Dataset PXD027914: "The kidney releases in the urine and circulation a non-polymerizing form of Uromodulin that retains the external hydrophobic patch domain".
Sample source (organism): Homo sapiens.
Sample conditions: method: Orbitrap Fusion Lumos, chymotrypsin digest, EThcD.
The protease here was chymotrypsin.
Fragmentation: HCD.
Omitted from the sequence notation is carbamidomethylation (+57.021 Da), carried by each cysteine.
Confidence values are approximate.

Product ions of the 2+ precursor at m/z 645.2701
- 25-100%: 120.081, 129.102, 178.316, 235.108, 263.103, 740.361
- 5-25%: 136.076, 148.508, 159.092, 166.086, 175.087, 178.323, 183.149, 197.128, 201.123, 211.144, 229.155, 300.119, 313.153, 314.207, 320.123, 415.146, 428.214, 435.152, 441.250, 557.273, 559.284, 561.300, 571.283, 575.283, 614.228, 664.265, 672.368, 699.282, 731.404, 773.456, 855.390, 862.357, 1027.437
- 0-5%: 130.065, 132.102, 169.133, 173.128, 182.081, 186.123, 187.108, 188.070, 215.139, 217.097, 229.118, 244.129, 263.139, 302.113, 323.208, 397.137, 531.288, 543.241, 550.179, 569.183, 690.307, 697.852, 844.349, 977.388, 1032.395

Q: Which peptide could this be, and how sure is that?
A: DFGDDPSDKFF
Certainty: 0.99

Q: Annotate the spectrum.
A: y1 166.086; y2 313.153; y3 441.250; y6 740.361; y7 855.390; y9 1027.437; b2 263.103; b3 320.123; b4 435.152; b5 550.179; b9 977.388; b3-H2O 302.113; a2 235.108; DK internal 244.129; DPS internal 300.119; DDPS internal 415.146; PSDK internal 428.214; PSDKF internal 575.283; imm. F 120.081

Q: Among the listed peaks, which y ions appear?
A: y1, y2, y3, y6, y7 and y9.

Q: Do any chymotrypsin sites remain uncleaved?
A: Cleavage was missed after F2 and F10, for a total of 2.

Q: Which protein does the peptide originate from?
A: Fibrinogen gamma chain (FGG, P02679), residues 320 to 330.